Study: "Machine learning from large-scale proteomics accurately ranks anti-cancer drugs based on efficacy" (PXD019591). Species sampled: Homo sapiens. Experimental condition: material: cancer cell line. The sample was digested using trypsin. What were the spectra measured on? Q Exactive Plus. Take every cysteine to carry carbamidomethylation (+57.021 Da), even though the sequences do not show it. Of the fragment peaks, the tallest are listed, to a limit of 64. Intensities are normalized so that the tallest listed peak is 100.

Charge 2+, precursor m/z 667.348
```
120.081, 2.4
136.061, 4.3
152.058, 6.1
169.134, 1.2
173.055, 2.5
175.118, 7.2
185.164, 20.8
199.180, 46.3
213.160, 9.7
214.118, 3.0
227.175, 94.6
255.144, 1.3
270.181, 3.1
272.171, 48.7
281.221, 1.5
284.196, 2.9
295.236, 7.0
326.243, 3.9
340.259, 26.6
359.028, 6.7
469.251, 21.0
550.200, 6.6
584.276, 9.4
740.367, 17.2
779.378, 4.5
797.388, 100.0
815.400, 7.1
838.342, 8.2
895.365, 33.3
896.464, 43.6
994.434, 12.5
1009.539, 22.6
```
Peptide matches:
- LLLVGGVDQS(ph)PR [0.99]
Modifications: phosphorylation on S10
Bond coverage: 6 of 11
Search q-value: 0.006
From protein: DNA replication licensing factor MCM7 (MCM7, P33993)
Location: 356-367
Neutral mass: 1332.681 Da
Cleavage: one end was not made by the enzyme
Peaks accounted for: y_1+ +R (175.118); y_2+ +P (272.171); y_7+ (838.342); y_8+ +G (895.365); y_9+ +V (994.434); b_2+ +LL (227.175); b_3+ +L (340.259); y_2-NH3+ (255.144); y_4-H3PO4+ (469.251); y_4-NH3+ (550.200); y_5-H3PO4+ (584.276); y_7-H3PO4+ (740.367); y_8-H3PO4+ (797.388); y_9-H3PO4+ (896.464); y_10-H3PO4+ (1009.539); a_2+ (199.180); int. LV-CO (185.164); int. LV (213.160); int. VGG (214.118); int. LVG (270.181); int. LLV (326.243)